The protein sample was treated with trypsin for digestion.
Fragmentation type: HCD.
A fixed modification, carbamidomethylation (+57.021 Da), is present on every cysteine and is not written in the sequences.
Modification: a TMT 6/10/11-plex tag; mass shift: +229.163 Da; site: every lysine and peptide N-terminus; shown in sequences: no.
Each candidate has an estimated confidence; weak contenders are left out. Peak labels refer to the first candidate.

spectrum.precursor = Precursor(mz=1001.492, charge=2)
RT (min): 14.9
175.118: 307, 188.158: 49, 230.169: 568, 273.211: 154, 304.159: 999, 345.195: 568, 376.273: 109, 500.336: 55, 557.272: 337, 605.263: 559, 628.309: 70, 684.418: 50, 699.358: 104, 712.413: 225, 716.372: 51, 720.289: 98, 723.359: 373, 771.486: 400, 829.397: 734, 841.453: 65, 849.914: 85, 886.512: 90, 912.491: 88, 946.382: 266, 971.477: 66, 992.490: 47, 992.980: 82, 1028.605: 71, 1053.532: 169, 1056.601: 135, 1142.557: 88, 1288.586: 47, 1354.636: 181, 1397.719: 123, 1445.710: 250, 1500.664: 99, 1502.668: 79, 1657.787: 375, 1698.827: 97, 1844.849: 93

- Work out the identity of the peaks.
  y1 at 175.12, y2 at 304.16, y4 at 605.26, y5 at 720.29, y7 at 946.38, y10 at 1445.71, y10 2+ at 723.36, y12 at 1657.79, y12 2+ at 829.40, b1 at 345.20, b3 at 557.27, b4 at 628.31, b6 at 1056.60, b9 at 1397.72, b11 at 1698.83, b11 2+ at 849.91, a6 at 1028.61, p-H2O 2+ at 992.49, p-NH3 2+ at 992.98, int AAK at 500.34, int PDAAK at 712.41, whole tag at 230.17

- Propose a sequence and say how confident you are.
  DPDAAKPEDWDER
Assignment confidence: 99%